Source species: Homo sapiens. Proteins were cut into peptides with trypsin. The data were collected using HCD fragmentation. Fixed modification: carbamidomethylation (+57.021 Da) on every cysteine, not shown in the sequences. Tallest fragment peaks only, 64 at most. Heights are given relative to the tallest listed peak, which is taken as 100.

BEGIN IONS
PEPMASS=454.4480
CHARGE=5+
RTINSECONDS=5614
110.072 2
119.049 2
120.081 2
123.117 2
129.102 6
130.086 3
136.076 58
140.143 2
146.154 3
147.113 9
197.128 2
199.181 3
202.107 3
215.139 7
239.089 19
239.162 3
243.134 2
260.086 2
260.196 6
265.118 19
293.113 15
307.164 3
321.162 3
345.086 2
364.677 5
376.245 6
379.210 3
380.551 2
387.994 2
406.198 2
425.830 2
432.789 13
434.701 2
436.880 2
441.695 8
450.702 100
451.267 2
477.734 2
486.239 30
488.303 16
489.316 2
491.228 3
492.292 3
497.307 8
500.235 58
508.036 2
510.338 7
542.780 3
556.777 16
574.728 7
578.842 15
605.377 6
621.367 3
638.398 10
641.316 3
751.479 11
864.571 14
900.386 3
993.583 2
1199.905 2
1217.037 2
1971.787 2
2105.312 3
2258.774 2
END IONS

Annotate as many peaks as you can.
110.07 H immonium, 129.10 y1-18, 130.09 y1-17, 136.08 Y immonium, 147.11 y1, 215.14 int(EL-28), 243.13 int(EL), 260.09 int(SGD), 260.20 y2, 265.12 int(YE-28), 293.11 int(YE), 321.16 b5^2, 364.68 b6^2, 376.25 y6^2, 379.21 a3, 406.20 int(LYE), 432.79 y7^2, 441.70 b8-18^2, 450.70 b8^2, 488.30 y8-18^2, 491.23 b9-18^2, 492.29 int(LLQH), 497.31 y8^2, 500.24 b9^2, 510.34 y4, 556.78 b10^2, 578.84 y9^2, 621.37 y5-17, 638.40 y5, 641.32 b5, 751.48 y6, 864.57 y7

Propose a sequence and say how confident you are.
YRSPHSGDVLYELLQHILK
Match confidence: 0.99

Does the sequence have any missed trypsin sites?
1 found, after R2.

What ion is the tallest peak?
What appears at m/z 450.702 is b8^2, namely the first 8 residues (YRSPHSGD), charge 2+.

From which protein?
Transcription factor ETV6 (ETV6, P41212), residues 104 to 122.